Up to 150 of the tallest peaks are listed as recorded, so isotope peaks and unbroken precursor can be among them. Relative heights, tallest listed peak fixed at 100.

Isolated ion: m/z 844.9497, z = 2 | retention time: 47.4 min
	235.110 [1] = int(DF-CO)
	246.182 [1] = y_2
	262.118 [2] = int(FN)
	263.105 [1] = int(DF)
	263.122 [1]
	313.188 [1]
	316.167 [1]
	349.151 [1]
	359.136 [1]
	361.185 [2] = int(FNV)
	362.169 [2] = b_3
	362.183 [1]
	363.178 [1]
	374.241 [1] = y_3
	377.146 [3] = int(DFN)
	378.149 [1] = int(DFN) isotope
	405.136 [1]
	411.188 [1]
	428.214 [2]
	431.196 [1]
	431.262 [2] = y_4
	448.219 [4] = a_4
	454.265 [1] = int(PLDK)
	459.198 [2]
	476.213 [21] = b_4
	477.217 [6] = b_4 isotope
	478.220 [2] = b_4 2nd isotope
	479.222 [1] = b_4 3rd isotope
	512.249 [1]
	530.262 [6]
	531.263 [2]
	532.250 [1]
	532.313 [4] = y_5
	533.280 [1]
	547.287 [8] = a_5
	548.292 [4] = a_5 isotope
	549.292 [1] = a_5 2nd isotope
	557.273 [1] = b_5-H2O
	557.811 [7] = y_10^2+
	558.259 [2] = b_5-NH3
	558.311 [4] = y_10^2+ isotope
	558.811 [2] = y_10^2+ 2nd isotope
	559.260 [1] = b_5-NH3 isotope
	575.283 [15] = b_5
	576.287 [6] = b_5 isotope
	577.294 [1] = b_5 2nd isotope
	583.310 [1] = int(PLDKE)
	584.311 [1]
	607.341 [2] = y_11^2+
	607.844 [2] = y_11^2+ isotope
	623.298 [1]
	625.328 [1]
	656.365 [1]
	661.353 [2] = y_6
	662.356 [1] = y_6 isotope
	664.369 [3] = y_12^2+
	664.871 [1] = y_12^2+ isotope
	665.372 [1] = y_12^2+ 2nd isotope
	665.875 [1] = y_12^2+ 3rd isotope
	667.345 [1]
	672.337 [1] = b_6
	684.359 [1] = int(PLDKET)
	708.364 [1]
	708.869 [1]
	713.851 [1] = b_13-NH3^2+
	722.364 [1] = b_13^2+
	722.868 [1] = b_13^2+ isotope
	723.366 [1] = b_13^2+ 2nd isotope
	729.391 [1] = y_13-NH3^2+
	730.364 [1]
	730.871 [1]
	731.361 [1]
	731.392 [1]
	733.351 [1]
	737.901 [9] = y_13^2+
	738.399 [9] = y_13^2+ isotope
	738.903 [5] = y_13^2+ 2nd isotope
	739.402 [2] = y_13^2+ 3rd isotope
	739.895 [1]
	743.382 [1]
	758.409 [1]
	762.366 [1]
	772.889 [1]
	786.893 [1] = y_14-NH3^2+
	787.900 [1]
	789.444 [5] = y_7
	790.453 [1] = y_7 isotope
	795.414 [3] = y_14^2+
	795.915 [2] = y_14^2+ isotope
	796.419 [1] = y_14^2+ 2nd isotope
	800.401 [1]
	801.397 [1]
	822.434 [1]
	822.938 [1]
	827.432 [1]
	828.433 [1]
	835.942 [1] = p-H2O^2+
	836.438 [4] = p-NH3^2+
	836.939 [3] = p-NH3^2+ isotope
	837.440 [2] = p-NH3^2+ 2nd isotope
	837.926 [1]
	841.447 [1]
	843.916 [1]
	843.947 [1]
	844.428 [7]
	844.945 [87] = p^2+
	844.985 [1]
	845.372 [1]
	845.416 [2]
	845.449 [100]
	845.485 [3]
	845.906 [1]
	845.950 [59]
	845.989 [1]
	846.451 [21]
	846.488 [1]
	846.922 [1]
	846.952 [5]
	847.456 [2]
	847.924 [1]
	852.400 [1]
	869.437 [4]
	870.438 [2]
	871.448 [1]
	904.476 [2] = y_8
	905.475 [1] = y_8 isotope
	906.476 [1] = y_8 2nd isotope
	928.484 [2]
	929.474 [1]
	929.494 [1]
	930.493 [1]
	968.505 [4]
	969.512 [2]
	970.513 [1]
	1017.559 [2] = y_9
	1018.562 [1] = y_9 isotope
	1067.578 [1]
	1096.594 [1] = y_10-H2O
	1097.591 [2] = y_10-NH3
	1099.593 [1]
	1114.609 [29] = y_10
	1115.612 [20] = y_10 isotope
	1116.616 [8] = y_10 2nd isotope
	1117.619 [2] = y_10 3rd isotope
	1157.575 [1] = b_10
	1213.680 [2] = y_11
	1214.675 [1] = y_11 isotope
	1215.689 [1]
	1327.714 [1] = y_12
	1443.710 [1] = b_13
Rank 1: VDFNVPLDKETGQVK (prob. 99%)
Mods: none
Cleavages seen: 13 of 14
Stretches of unproven order: V14-K15

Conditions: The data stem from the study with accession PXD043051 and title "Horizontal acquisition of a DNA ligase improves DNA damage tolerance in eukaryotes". The biological material was derived from Adineta vaga. Experimental condition: material: whole animal soluble protein extract. Protease used: trypsin. Instrument of acquisition: timsTOF Pro.